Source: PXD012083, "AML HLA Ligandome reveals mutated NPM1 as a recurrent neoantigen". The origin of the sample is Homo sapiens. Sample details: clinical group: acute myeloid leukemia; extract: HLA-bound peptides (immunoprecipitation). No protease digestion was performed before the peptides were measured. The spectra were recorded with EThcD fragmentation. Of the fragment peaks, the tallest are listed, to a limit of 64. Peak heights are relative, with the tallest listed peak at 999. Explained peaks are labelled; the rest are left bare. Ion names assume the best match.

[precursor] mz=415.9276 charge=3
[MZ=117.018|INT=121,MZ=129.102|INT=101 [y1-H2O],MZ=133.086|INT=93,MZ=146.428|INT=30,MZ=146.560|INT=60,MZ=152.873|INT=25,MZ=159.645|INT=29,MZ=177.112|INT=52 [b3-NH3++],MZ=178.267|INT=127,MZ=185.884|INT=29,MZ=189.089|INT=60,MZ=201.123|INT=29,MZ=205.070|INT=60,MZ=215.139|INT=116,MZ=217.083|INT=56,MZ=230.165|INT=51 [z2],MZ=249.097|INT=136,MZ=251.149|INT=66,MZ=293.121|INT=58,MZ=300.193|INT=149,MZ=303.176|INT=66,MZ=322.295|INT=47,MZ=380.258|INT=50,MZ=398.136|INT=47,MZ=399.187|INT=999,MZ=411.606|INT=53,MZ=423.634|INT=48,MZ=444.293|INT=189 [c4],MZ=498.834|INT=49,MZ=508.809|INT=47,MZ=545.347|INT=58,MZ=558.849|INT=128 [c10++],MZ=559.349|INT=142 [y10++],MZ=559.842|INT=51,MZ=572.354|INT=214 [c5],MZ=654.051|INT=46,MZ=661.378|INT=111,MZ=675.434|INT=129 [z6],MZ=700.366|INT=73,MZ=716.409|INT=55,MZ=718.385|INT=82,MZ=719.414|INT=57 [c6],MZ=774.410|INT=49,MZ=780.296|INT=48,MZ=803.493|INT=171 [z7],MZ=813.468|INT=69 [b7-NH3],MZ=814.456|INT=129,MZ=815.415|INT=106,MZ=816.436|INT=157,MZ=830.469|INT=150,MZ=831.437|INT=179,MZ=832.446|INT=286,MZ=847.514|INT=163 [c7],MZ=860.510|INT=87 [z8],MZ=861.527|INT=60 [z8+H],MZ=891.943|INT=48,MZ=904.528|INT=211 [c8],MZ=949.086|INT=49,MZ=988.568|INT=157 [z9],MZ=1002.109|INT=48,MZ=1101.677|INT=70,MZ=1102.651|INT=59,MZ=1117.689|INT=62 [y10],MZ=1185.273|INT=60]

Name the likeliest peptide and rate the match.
{"KLQGQFKGLVK": "99%"}

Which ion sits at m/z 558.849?
At m/z 558.849: c10++, corresponding to the first 10 residues (KLQGQFKGLV), charge 2+.

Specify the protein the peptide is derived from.
RRP12-like protein (RRP12, Q5JTH9), residues 1268 to 1278.

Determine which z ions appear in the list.
z2, z6, z7, z8 and z9.